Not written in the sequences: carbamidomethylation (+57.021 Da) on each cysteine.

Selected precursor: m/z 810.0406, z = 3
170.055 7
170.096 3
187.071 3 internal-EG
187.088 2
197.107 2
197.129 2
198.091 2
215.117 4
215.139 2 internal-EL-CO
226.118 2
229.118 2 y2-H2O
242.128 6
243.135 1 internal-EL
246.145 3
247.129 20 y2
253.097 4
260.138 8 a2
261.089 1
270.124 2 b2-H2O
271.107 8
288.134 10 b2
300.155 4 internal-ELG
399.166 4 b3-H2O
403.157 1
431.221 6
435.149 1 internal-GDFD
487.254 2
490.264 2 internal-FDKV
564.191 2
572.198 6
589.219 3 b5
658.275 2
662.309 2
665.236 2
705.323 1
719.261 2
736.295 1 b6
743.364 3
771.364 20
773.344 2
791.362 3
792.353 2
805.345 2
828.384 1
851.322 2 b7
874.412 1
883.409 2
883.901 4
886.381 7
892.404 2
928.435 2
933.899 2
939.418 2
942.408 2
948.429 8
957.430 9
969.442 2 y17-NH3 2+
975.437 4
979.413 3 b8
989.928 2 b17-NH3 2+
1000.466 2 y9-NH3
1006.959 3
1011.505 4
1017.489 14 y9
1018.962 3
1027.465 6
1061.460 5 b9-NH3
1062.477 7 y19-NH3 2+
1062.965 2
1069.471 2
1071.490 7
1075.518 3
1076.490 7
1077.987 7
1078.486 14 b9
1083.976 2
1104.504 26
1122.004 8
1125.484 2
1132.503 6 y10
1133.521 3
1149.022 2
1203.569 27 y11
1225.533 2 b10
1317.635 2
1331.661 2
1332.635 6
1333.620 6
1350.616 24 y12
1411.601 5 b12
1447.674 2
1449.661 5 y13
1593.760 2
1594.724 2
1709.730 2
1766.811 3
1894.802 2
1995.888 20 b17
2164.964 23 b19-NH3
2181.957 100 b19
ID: WTEGDFDKVFADGREELGEIN(deam) [0.45]; or other [0.55]
Precursor neutral mass: 2427.100 Da

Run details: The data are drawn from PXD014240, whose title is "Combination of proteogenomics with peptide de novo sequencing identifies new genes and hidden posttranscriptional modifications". The sample material stems from Sordaria macrospora. Protease for the digest: trypsin.